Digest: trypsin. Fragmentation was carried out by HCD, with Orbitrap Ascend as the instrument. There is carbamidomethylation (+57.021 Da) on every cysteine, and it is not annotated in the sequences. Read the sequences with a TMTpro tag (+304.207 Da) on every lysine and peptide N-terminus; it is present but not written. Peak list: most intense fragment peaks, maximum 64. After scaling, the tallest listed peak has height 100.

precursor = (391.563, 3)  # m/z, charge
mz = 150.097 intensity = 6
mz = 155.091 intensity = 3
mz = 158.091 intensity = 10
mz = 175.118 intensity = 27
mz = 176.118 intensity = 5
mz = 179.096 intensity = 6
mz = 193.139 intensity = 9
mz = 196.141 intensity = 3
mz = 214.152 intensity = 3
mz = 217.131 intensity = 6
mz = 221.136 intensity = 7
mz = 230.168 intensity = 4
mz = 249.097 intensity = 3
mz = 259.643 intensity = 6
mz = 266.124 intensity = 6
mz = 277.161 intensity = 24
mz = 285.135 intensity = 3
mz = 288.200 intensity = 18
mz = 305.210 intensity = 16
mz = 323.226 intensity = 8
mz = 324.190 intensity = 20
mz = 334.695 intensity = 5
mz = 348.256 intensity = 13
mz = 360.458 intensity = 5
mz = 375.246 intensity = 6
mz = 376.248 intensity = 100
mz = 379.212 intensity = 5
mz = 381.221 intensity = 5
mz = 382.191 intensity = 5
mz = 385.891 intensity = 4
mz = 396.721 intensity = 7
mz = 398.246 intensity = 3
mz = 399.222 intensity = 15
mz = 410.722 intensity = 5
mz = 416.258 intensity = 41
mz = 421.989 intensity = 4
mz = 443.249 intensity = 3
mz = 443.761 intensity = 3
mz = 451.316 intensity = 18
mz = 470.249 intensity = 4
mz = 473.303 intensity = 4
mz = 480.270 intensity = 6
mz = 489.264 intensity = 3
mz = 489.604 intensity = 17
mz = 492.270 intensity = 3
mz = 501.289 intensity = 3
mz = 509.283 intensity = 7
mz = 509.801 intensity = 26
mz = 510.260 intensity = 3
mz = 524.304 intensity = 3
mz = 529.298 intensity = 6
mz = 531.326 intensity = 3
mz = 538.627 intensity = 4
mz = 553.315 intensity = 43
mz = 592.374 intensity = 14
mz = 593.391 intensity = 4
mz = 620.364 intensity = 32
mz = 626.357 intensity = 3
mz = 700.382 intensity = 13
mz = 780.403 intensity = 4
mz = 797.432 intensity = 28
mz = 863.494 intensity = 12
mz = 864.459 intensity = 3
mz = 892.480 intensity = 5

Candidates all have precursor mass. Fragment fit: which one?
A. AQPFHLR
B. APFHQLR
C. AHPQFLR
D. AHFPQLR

Select B (APFHQLR).

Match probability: 99%
Fragment annotation:
* 376.248 = b1
* 553.315 = y4
* 416.258 = y3
* 620.364 = b3
* 797.432 = y6
* 175.118 = y1
* 277.161 = y4(2+)
* 288.200 = y2
* 305.210 = intact tag
* 399.222 = y6(2+)
* 592.374 = a3
* 700.382 = y5
* 348.256 = a1
* 158.091 = y1-NH3
* 266.124 = internal HQ
* 379.212 = b4(2+)
* 780.403 = y6-NH3
* 385.891 = prec-NH3(3+)
* 473.303 = b2
* 398.246 = y3-H2O
* 443.249 = b5(2+)